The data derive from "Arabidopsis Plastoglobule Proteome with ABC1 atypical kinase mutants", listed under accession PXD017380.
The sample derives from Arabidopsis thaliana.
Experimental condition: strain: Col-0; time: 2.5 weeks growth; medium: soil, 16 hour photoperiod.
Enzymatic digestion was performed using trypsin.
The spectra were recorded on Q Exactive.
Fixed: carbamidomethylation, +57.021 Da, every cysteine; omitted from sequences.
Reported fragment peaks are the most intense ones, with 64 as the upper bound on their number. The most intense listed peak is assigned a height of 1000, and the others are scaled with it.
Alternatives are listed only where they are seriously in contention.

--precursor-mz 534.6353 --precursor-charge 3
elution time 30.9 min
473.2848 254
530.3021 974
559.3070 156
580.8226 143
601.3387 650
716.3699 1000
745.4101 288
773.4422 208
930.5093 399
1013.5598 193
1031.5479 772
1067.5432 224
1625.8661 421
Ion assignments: y4 at 473.28 | y5 +G at 530.30 | y6 +A at 601.34 | y7 +D at 716.37 | y9 +TI at 930.51 | y10 +T at 1031.55 | b7 at 773.44
Interpretation: LSELKTTIDAGLGQR
Estimated probability: 99%
Next best: none close
Modified residues: none
Precursor error: +3.5 ppm
Intensity explained: 75%
Bonds covered: 7 of 14
Residues the ladder does not order: L1-K5, L12-R15